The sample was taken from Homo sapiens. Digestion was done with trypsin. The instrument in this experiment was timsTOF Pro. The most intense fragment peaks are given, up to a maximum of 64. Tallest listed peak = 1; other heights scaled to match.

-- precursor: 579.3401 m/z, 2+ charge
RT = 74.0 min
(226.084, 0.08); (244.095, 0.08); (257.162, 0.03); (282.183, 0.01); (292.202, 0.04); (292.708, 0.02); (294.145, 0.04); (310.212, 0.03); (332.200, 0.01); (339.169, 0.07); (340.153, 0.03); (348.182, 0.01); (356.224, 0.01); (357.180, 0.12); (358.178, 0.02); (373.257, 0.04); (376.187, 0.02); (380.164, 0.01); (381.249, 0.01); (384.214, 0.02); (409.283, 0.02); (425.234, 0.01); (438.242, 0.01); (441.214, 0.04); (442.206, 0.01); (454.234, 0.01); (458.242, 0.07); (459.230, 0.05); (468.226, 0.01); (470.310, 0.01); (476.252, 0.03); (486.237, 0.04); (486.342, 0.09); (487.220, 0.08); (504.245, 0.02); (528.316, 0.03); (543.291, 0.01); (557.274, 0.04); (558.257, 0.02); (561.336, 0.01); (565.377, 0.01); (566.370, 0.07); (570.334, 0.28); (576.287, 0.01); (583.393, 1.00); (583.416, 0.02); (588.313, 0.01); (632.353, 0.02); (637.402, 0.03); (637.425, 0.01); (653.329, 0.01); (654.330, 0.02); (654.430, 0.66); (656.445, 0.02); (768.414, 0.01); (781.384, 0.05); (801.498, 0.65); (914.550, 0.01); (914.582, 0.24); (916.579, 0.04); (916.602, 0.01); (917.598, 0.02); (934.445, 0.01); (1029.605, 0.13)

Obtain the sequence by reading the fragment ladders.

The neutral mass of the precursor (m/z 579.3401, 2+) is 1156.666 Da.

Here is the y series, read from the C-terminus and starting from water plus a proton (19.018):
y? 373.257: +354.239 = residues left unassigned
y? 486.342: +113.085 = L/I
y? 583.393: +97.051 = P
y? 654.430: +71.037 = A
y? 801.498: +147.068 = F
y? 914.582: +113.084 = L/I
y? 1029.605: +115.023 = D
Difference between MH+ and the last y ion: 128.07 = Q

b series, read from the N-terminus, starting from a proton (1.007):
b2 244.095: +243.088 = maybe D + Q, or E + N, or G + W; order not shown
b3 357.180: +113.085 = L/I
b4 504.245: +147.065 = F

The steps fix QDLFAPL{354.239}, where a mass stands for residues that they leave open. L stands for leucine or isoleucine, which have the same mass.

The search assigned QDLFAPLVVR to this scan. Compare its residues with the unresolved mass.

The gap of 354.239 is VVR, calculated 354.238.
The peptide's calculated mass is 1156.660 Da.

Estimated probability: 99%
Interpreted peaks: b2-H2O+ 226.084 | b2+ 244.095 | y2-NH3+ 257.162 | APL internal 282.183 | y5++ 292.202 | PLV internal 310.212 | LFA internal 332.200 | b3-H2O+ 339.169 | b3-NH3+ 340.153 | y3-NH3+ 356.224 | b3+ 357.180 | y3+ 373.257 | DLF internal 376.187 | APLV internal 381.249 | PLVV internal 409.283 | a4+ 476.252 | b4-H2O+ 486.237 | y4+ 486.342 | b4-NH3+ 487.220 | b4+ 504.245 | b5-H2O+ 557.274 | b5-NH3+ 558.257 | y5-NH3+ 566.370 | prec-H2O++ 570.334 | y5+ 583.393 | y6-NH3+ 637.402 | b6-H2O+ 654.330 | y6+ 654.430 | y7+ 801.498 | y8+ 914.582 | y9+ 1029.605